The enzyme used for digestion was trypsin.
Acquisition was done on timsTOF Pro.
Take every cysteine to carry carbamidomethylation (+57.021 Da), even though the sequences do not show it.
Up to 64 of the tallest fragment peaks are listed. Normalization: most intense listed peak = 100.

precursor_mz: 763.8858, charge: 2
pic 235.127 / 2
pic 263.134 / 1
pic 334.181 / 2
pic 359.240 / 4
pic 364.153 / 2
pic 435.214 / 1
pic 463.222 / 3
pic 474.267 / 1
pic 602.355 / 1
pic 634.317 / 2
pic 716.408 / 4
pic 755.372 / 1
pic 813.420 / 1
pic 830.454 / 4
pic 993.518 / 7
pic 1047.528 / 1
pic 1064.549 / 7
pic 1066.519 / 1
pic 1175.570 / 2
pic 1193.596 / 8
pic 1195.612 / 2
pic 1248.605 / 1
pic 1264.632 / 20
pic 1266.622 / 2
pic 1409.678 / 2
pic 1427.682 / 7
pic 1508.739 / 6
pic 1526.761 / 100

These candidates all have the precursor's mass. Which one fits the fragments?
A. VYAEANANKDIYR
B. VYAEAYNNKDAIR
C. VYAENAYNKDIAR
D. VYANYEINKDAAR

B, i.e. VYAEAYNNKDAIR. The number of matched b and y ions is 8 for A, 13 for B, 11 for C and 5 for D.

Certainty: very high
Annotation: p (1526.761) | y11 (1264.632) | y10 (1193.596) | y12 (1427.682) | y8 (993.518) | y9 (1064.549) | y6 (716.408) | y7 (830.454) | y3 (359.240) | b4 (463.222) | y10-H2O (1175.570) | b3 (334.181) | y12-H2O (1409.678) | YAE internal (364.153) | y9-NH3 (1047.528) | p-NH3++ (755.372) | y5 (602.355) | y4 (474.267) | y7-NH3 (813.420) | b2 (263.134)